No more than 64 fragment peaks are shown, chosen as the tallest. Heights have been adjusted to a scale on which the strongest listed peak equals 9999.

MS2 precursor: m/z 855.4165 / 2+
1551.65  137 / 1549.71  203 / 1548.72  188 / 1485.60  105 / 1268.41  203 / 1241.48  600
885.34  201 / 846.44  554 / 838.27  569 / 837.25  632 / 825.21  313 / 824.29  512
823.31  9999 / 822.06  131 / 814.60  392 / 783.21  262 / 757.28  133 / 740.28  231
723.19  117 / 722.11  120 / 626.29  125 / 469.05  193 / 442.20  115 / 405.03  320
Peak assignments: y3 469.05; y10 1268.41; b1 442.20; b5 885.34; b8 1241.48; precursor-H2O 2+ 846.44
Candidates, best first:
1. [+304.2071]-HNAEELQDFM[+15.9949]R 0.90
Modified residues: a TMTpro tag on the N-terminus and oxidation on M10
Molecular formula: C66[13C]7H113N19[15N]2O24S
Theoretical neutral mass: 1708.8164 Da
Intensity explained: 11%
Bonds covered: 3 of 10
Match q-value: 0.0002
Source protein: RNA polymerase II-associated protein 3 (Rpap3, Q9D706)
Location: 16-26
Species: Mus musculus

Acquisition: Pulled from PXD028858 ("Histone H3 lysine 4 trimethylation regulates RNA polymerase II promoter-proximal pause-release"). Taxonomy: Mus musculus. Experimental condition: strain: E14 embryonic stem cells, DPY30-mAID; material: cells; extract: immunoprecipitate; mixed conditions: vehicle (DMSO) 0 h and auxin 8 h; anti-RNA polymerase II and IgG control pull-downs. The protein sample was treated with trypsin for digestion. Spectra were acquired by CID fragmentation; the instrument was Orbitrap Fusion Lumos. Expect fragment mass errors of up to 0.5 m/z.